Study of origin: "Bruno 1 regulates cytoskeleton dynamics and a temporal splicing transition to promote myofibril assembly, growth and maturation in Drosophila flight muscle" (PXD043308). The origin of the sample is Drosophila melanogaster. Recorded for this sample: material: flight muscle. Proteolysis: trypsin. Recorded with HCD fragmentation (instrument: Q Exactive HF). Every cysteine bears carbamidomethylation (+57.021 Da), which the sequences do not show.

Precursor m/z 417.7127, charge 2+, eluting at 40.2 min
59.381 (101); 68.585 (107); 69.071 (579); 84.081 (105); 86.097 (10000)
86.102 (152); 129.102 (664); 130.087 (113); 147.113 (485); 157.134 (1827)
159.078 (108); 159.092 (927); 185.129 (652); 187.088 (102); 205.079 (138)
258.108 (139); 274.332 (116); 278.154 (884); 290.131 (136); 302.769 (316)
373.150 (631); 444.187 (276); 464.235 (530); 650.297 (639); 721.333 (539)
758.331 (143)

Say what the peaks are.
y1 147.113
y2 278.154
y3 464.235
y5 650.297
y6 721.333
b2 185.129
y1-H2O 129.102
y1-NH3 130.087
a2 157.134
internal AGE 258.108
internal GEW 373.150
internal AGEW 444.187
Imm-K-NH3 84.081
Imm-L/I 86.097
Imm-W 159.092

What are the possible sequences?
IAGEWMK (99%)

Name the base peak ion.
m/z 86.097 is labelled Imm-L/I, which refers to the immonium ion of leucine or isoleucine.

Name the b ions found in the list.
b2.

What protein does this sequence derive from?
MICOS complex subunit Mic60 (Mitofilin, P91928), residues 706 to 712.

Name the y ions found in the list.
y1, y2, y3, y5 and y6.